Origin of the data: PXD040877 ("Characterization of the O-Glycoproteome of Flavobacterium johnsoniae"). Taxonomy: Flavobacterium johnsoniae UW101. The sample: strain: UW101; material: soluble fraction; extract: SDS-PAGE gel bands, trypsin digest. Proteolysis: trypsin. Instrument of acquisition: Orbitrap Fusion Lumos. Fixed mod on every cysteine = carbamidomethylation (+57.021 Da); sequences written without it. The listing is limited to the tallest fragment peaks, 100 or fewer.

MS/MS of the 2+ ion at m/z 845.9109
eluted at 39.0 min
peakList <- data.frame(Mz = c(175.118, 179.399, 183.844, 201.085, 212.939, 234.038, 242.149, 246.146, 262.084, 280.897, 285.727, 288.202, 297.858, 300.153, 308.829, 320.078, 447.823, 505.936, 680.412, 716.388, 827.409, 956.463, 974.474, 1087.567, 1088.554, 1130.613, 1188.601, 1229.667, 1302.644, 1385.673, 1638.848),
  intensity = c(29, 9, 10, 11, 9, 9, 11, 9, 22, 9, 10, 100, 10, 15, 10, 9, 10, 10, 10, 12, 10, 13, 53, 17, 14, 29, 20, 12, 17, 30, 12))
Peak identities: 175.118 is y1, 288.202 is y2, 716.388 is y6, 974.474 is y8, 1188.601 is y10, 1302.644 is y11, 242.149 is b2, 956.463 is y8-H2O, 201.085 is EA internal, 262.084 is M[Oxidation]N internal
Rank 1: IQM[Oxidation]NTIEEAIEDIR
Posterior probability: 99%
Modifications: oxidation on M3 | Formula: C70H119N19O27S | Calculated monoisotopic mass: 1689.8244 Da | Matched intensity: 52% | Species: Flavobacterium johnsoniae